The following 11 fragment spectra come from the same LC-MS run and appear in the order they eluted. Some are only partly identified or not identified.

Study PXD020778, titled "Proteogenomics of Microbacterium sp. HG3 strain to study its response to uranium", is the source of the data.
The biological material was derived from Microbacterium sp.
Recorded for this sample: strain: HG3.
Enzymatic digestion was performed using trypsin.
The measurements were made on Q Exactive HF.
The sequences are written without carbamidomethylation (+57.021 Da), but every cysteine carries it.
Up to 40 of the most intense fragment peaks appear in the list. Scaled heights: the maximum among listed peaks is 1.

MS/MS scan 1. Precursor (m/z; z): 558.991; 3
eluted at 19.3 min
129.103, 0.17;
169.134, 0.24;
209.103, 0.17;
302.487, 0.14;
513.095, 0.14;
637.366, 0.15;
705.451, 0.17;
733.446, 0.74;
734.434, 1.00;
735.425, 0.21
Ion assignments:
637.366: y5
734.434: y6 +P
733.446: b7
705.451: a7
209.103: int. HA
Top hit: ARHAILAHAPVLYSR [toss-up, 60%]

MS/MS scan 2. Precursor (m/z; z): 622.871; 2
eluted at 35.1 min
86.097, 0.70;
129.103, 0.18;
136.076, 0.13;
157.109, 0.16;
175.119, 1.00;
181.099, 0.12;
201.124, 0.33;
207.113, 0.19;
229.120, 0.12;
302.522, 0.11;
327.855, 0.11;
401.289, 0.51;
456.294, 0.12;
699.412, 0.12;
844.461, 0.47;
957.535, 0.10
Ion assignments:
175.119: y1 +R
401.289: y3 +LI
844.461: b8
957.535: b9 +L
157.109: y1-H2O
201.124: int. TV
229.120: int. DL
86.097: L/I immonium
Top hit: RTVALTSDLIR [very likely, 90%]

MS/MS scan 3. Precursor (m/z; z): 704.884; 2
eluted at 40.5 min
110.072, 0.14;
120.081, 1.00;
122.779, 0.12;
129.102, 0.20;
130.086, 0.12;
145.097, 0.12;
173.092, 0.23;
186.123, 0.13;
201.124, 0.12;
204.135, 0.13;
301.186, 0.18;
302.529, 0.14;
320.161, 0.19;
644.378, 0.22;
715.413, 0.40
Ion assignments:
204.135: y2 +GK
301.186: y3 +P
644.378: y7
715.413: y8 +A
173.092: b2 +TA
320.161: b3 +F
129.102: y1-H2O
130.086: y1-NH3
186.123: y2-H2O
145.097: a2
120.081: F immonium
Top hit: TAFFNIAGTGKPGK [very likely, 90%]

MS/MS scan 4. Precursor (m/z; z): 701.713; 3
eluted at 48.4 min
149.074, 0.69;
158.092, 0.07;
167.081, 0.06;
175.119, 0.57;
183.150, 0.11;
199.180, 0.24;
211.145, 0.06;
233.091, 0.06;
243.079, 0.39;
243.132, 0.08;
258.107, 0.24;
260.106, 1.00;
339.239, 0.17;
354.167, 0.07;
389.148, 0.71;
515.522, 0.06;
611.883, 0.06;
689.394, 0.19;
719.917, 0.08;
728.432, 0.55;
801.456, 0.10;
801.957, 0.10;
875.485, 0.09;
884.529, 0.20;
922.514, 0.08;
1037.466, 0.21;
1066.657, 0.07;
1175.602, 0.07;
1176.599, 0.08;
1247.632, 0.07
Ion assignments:
175.119: y1 +R
884.529: y7
611.883: y10(2+) +PIK
719.917: y12(2+) +SE
801.456: y13(2+) +Y
922.514: y15(2+) +EL
260.106: b2 +MQ
389.148: b3 +E
158.092: y1-NH3
243.079: b2-NH3
183.150: int. PI-CO
211.145: int. PI
243.132: int. EL
258.107: int. QE
339.239: int. PIK
801.957: y13(2+) M+1
Top hit: MQELYSEPIKPELITRR [very likely, 90%]

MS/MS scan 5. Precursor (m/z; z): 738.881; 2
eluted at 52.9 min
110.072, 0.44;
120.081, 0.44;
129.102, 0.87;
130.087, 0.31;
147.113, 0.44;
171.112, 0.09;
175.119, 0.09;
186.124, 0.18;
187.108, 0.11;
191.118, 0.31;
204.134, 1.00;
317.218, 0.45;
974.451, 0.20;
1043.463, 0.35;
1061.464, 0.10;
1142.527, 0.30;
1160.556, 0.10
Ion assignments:
147.113: y1 +K
204.134: y2 +G
317.218: y3 +I
974.451: b9
1061.464: b10 +S
1160.556: b11 +V
129.102: y1-H2O
130.087: y1-NH3
186.124: y2-H2O
187.108: y2-NH3
1043.463: b10-H2O
1142.527: b11-H2O
191.118: a2
171.112: int. IG
110.072: H immonium
120.081: F immonium
Top hit: AFGTHDMTLSVIGK [very likely, 90%]

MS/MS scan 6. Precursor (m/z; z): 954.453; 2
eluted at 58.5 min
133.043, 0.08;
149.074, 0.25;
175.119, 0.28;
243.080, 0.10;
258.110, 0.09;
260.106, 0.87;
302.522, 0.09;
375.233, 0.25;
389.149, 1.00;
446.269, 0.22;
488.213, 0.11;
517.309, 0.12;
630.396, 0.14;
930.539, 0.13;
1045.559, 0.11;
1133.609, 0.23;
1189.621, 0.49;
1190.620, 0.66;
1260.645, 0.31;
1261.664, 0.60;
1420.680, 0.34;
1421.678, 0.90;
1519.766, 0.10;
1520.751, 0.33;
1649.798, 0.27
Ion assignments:
175.119: y1 +R
375.233: y3 +SL
446.269: y4 +A
517.309: y5 +A
630.396: y6 +L
930.539: y9 +SNV
1045.559: y10 +D
1189.621: y12 +GS
1260.645: y13 +A
1420.680: y14 +C
1519.766: y15 +V
260.106: b2 +MQ
389.149: b3 +E
488.213: b4 +V
243.080: b2-NH3
258.110: int. QE
133.043: C(cam) immonium
1190.620: y12 M+1
Top hit: MQEVCAGSDSNVLAASLR [near certain, 99%]

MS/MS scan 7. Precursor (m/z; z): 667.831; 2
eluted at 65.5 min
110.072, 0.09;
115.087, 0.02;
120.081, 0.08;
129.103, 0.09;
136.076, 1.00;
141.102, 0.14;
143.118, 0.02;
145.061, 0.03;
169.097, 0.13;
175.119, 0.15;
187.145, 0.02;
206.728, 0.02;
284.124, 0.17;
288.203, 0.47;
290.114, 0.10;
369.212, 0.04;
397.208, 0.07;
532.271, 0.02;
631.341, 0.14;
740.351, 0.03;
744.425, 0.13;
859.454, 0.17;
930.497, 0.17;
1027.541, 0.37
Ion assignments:
175.119: y1 +R
288.203: y2 +I
532.271: y4 +ED
631.341: y5 +V
744.425: y6 +I
859.454: y7 +D
930.497: y8 +A
1027.541: y9 +P
145.061: b2 +GS
290.114: b3-H2O
141.102: int. PA-CO
169.097: int. PA
284.124: int. PAD
397.208: int. PADI
136.076: Y immonium
Top hit: GSYPADIVEDIR [near certain, 99%]

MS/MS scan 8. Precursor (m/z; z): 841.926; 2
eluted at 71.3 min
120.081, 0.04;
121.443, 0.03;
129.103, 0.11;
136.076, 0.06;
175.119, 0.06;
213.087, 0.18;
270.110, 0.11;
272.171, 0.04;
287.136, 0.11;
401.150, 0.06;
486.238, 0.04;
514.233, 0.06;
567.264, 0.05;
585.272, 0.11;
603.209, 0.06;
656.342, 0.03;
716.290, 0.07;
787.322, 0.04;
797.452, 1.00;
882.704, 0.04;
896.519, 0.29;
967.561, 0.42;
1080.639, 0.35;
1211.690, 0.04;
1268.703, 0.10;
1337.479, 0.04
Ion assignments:
175.119: y1 +R
272.171: y2 +P
797.452: y7
896.519: y8 +V
967.561: y9 +A
1080.639: y10 +L
1211.690: y11 +M
1268.703: y12 +G
603.209: b6
716.290: b7 +L
787.322: b8 +A
213.087: int. DP
270.110: int. PDG
401.150: int. PDGM
514.233: int. PDGML
585.272: int. PDGMLA
Top hit: SDPDGMLAVPVETVPR [near certain, 99%]

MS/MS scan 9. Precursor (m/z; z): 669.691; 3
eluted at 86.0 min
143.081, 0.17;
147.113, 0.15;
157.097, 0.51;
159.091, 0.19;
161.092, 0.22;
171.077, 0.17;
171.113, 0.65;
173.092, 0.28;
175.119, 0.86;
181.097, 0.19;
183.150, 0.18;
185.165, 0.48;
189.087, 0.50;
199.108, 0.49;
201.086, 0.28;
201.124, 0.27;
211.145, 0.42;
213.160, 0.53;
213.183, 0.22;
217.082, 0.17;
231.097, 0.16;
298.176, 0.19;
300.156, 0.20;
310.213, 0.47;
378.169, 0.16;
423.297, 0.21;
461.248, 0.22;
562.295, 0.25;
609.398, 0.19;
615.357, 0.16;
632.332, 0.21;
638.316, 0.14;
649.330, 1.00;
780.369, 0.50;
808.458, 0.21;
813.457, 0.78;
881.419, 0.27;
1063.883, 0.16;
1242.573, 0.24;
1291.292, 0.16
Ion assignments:
175.119: y1 +R
461.248: y4 +SQA
562.295: y5 +T
649.330: y6 +S
780.369: y7 +M
881.419: y8 +T
1242.573: y11 +PTY
157.097: b2 +GV
298.176: int. SPL
310.213: int. PLV
423.297: int. PLVL
Top hit: GVSPLVLVPTYTMSTSQAR [very likely, 90%]

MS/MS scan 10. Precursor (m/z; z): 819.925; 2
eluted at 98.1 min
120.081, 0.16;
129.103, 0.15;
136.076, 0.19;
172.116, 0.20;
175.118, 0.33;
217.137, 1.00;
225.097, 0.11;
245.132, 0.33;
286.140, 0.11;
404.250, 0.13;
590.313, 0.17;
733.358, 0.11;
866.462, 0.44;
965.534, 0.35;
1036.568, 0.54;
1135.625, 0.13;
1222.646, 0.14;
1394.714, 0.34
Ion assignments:
404.250: y4
590.313: y6 +AD
866.462: y8 +YL
965.534: y9 +V
1036.568: y10 +A
1394.714: y14
245.132: b2 +ML
129.103: y1-H2O
217.137: a2
286.140: int. LGD
136.076: Y immonium
Top hit: MLGDSVAVYLADGLSK [near certain, 99%]

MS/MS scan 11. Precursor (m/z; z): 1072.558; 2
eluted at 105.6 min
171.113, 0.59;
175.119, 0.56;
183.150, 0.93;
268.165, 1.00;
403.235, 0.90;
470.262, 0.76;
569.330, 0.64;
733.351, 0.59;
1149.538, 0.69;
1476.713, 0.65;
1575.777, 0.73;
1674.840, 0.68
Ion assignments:
175.119: y1 +R
733.351: y6
1149.538: y10
1476.713: y13 +LDV
1575.777: y14 +V
1674.840: y15 +V
470.262: b5
569.330: b6 +V
171.113: int. VA
Top hit: AEVAVVVLDVSESISEQDVR [very likely, 90%]